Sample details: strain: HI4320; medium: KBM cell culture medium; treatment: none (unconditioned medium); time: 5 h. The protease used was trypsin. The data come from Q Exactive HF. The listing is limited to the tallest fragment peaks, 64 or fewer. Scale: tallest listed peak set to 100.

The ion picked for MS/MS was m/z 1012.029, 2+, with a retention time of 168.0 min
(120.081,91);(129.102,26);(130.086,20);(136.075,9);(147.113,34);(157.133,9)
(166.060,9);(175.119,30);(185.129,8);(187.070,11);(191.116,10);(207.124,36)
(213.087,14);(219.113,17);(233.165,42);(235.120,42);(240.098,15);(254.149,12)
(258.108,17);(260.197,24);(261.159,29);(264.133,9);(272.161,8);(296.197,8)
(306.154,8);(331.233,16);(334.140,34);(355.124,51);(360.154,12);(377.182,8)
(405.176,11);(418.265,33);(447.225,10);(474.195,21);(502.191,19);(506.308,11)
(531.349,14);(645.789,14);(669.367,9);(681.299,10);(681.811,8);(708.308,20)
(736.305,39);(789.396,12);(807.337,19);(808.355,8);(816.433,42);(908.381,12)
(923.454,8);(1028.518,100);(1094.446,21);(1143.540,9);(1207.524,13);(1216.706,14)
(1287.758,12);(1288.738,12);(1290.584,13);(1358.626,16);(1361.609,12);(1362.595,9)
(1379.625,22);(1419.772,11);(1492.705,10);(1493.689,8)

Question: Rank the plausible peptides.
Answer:
1. (pyro)-QQDFPHATGELTALLSAIK, probability 99%

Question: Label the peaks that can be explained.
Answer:
- 120.081: imm F
- 355.124: b3
- 235.120: int. PH
- 736.305: b6
- 207.124: int. PH-CO
- 147.113: y1
- 418.265: y4
- 129.102: y1-H2O
- 260.197: y2
- 1379.625: b13
- 1094.446: b10
- 474.195: a4
- 130.086: y1-NH3
- 708.308: a6
- 807.337: b7
- 502.191: b4
- 331.233: y3
- 240.098: b2
- 1216.706: y12
- 531.349: y5
- 645.789: b12-H2O 2+
- 1207.524: b11
- 1290.584: b12-H2O
- 360.154: int. DFP
- 1287.758: y13
- 908.381: b8
- 1361.609: b13-H2O
- 254.149: int. LSA-H2O
- 187.070: int. GE
- 1492.705: b14
- 157.133: int. AL-CO
- 1362.595: b13-NH3
- 272.161: int. LSA
- 306.154: int. PHA
- 185.129: int. AL
Likely co-fragmented peptide: LFADAFSQDPDFYAFIR, 2+, precursor 1011.98. Ions: y1 175.119, b2 261.159, b4 447.225, y4 506.308, y5 669.367, y6 816.433, y8 1028.518, y9 1143.540